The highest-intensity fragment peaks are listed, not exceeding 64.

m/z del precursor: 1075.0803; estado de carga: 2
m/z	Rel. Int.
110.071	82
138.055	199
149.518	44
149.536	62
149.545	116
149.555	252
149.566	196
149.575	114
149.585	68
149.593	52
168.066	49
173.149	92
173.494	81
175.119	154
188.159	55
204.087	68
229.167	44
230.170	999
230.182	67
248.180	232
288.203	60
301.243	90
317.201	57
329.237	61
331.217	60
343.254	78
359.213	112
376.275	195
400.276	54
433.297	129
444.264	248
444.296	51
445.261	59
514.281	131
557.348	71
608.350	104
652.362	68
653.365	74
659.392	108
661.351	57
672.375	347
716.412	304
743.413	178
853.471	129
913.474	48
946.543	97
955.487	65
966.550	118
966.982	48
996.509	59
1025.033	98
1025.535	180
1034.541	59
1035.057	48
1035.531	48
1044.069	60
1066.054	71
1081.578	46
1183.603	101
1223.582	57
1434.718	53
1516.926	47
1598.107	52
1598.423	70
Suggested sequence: [TMT6plex]-VDIDAPDIDIHGPEGK[TMT6plex]
Assignment confidence: very strong, 99%
Modified residues: a TMT 6/10/11-plex tag on the N-terminus and a TMT 6/10/11-plex tag on K16
Identified fragments: 110.071 is imm. H, 230.170 is intact tag, 301.243 is a1+, 329.237 is b1+, 376.275 is y1+, 433.297 is y2+, 444.264 is b2+, 557.348 is b3+, 659.392 is y4+, 672.375 is b4+, 716.412 is y5+, 743.413 is b5+, 853.471 is y6+, 955.487 is b7+, 966.550 is y7+, 1081.578 is y8+, 1183.603 is b9+

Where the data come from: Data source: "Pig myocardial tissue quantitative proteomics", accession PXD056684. The sample was sourced from Sus scrofa domesticus. Peptides were generated by digestion with trypsin. MS/MS on Orbitrap Fusion, fragmentation by HCD.